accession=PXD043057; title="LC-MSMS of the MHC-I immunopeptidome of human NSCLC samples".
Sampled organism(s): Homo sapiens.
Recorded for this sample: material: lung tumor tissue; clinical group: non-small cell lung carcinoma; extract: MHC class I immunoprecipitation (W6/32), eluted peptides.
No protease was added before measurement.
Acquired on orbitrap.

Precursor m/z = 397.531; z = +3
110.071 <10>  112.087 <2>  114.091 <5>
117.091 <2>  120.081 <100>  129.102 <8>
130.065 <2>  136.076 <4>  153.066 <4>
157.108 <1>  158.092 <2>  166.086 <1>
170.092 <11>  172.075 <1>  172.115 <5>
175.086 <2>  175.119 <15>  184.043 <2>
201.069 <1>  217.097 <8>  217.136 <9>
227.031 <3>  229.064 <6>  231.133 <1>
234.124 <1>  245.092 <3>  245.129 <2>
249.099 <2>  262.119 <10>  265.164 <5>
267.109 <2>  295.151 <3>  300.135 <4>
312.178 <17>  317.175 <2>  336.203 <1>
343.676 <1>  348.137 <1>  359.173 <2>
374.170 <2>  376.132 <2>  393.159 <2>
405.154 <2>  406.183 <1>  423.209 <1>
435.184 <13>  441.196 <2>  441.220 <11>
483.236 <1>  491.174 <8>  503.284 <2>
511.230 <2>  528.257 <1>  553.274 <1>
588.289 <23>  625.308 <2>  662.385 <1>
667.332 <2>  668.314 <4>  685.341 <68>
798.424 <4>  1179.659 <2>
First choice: FNMIPFEHR
Chance of being right: 99%
Mods: none; Molecular formula: C55H79N15O13S; Share of listed intensity explained: 70%; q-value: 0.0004; Source protein: Rho GTPase-activating protein 10 (ARHGAP10, A1A4S6); Species: Homo sapiens; Measured neutral mass: 1189.571 Da; Residues the ladder does not order: F1-N2
Annotated peaks:
mz,ion
110.071,immonium H
112.087,immonium R-NH3
120.081,immonium F
157.108,y1-H2O
158.092,y1-NH3
175.119,y1
234.124,a2
245.092,b2-NH3
245.129,internal-PF
249.099,internal-EH-H2O
262.119,b2
267.109,internal-EH
295.151,y2-NH3
312.178,y2
359.173,internal-NMI
374.170,internal-PFE
376.132,b3-NH3
393.159,b3
423.209,y3-H2O
441.220,y3
511.230,internal-PFEH
588.289,y4
667.332,y5-H2O
668.314,y5-NH3
685.341,y5
798.424,y6